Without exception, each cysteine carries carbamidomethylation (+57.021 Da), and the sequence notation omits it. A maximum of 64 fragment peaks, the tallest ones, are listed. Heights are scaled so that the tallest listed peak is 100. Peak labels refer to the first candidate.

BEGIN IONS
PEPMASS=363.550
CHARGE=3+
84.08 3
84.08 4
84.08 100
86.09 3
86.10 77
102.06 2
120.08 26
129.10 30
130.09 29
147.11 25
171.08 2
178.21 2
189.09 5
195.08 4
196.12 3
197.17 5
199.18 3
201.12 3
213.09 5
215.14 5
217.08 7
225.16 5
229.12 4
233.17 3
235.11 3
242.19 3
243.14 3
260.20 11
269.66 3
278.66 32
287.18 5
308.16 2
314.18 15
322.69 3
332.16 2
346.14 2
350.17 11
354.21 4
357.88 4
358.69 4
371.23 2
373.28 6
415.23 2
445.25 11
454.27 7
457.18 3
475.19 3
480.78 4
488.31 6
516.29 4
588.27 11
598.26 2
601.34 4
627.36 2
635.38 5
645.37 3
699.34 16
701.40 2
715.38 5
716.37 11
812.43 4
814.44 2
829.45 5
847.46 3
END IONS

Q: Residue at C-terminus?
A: K, that is, lysine.

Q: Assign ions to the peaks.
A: 147.11 y1 +K; 260.20 y2 +L; 373.28 y3 +I; 588.27 b4; 716.37 b5 +K; 358.69 b5^2; 829.45 b6 +I; 415.23 b6^2; 129.10 y1-H2O; 130.09 y1-NH3; 242.19 y2-H2O; 699.34 b5-NH3; 350.17 b5-NH3^2; 812.43 b6-NH3; 357.88 p-NH3^3; 371.23 internal EKI; 84.08 imm. K-NH3; 86.10 imm. L/I; 102.06 imm. E

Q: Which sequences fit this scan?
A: (+42.01)-YPREKILK
Reliability: highly likely, 90%

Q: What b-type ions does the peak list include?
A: b4, b5 and b6.